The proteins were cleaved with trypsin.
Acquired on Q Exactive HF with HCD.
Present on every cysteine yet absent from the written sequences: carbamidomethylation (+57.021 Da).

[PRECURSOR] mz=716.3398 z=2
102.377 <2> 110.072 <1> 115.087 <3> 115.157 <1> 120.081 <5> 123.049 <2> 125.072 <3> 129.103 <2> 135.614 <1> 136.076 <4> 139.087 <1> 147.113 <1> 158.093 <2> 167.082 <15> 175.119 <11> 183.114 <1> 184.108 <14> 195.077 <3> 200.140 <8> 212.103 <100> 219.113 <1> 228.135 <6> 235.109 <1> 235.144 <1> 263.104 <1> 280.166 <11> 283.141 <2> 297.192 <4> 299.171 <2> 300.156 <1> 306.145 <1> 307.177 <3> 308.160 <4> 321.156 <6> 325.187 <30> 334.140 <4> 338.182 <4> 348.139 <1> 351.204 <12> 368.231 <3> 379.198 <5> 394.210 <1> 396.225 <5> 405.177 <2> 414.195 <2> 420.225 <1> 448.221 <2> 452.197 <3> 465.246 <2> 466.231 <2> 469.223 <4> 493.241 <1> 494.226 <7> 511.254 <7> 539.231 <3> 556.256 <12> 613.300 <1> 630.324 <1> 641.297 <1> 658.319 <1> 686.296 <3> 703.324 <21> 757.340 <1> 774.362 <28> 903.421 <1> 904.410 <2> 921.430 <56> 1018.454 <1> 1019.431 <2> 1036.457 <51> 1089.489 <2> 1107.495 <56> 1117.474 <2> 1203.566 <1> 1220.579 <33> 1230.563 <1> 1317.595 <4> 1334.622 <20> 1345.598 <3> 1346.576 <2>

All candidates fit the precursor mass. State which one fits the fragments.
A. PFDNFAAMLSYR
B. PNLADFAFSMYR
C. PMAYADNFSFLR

Chosen: B (PNLADFAFSMYR). b and y ions matched in the spectrum: 3 for A, 16 for B and 3 for C.

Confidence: 99%
Annotated peaks:
120.081 F immonium
136.076 Y immonium
158.093 y1-NH3
175.119 y1
184.108 a2
195.077 b2-NH3
200.140 int(NL-CO)
212.103 b2
219.113 int(FA)
228.135 int(NL)
235.109 int(FS)
263.104 int(DF)
297.192 a3
299.171 int(NLA)
300.156 int(LAD)
306.145 int(AFS)
307.177 b3-H2O
308.160 b3-NH3
321.156 y2-NH3
325.187 b3
334.140 int(ADF)
338.182 y2
368.231 a4
379.198 b4-NH3
396.225 b4
405.177 int(ADFA)
452.197 y3-NH3
469.223 y3
493.241 b5-H2O
494.226 b5-NH3
511.254 b5
539.231 y4-NH3
556.256 y4
630.324 a6
641.297 b6-NH3
658.319 b6
686.296 y5-NH3
703.324 y5
757.340 y6-NH3
774.362 y6
903.421 y7-H2O
904.410 y7-NH3
921.430 y7
1018.454 y8-H2O
1019.431 y8-NH3
1036.457 y8
1089.489 y9-H2O
1107.495 y9
1220.579 y10
1317.595 y11-NH3
1334.622 y11